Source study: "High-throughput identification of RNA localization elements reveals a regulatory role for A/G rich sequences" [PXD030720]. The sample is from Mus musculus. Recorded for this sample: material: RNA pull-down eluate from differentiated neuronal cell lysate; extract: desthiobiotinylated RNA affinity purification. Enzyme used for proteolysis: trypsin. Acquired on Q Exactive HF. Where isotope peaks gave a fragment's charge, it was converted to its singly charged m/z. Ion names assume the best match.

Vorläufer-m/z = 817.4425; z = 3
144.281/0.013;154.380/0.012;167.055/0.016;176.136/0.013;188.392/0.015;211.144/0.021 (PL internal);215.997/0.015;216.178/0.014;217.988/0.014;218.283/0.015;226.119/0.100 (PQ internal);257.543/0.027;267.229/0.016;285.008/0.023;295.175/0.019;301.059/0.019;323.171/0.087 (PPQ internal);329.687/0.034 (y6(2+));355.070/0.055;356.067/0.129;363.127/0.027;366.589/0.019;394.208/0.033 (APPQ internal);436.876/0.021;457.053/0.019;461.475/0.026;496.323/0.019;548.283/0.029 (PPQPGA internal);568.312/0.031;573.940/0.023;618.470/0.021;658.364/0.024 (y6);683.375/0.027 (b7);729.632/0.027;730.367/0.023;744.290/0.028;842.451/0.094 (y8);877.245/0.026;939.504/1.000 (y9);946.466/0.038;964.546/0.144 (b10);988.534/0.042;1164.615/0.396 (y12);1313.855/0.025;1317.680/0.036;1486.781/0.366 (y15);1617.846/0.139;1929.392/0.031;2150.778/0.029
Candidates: {"EGVLGQVPLAPPQPGAPPSPAPARF": "highly likely, 90%"}
PTMs: none | Formula: C113H176N30O31 | Calculated mass: 2449.3118 Da | Matched intensity: 69% | Termini: one end was not made by the enzyme | Residues the ladder does not order: E1-V7, P8-A10, P11-Q13, P14-A16, P18-S19, P20-F25